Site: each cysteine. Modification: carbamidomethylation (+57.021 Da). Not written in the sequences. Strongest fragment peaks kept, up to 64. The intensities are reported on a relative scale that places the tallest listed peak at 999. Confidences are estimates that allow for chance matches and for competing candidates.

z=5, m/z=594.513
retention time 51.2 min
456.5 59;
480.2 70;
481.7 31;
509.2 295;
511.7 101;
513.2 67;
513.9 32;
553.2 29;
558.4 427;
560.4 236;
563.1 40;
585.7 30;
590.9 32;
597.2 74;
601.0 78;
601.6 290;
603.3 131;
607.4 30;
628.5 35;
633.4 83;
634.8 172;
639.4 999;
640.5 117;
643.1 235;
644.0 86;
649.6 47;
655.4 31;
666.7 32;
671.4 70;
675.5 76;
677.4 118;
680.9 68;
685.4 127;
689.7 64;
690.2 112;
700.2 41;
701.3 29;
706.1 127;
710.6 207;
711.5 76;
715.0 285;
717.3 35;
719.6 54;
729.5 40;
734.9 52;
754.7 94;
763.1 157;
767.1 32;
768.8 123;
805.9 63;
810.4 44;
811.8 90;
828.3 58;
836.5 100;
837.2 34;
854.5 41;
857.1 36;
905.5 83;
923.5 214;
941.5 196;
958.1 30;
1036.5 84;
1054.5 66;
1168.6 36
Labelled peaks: 509.2 (y15+++ or a5+); 558.4 (y16+++); 639.4 (y18+++); 710.6 (y14-H2O++); 763.1 (y15++); 768.8 (y22+++); 811.8 (y23+++); 836.5 (y16++ or b8-H2O+); 854.5 (b8+); 923.5 (b9-H2O+); 941.5 (b9+); 958.1 (y18++); 1036.5 (b10-H2O+); 1054.5 (b10+); 1168.6 (b11+)
Sequences that fit:
* LTGQHETSSINEFSAGVANRGASIRIPR - very strong
PTMs: none
Calculated monoisotopic mass: 2967.5275 Da
Intensity explained: 43%
Backbone bonds with an ion: 8 of 27
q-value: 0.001
Precursor neutral mass: 2967.529 Da

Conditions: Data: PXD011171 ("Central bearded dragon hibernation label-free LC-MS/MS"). The sample analysed here came from Pogona vitticeps. Digestion of the proteins employed trypsin. Mass spectrometer: Orbitrap Fusion Lumos. Fragment tolerance: 0.5 m/z.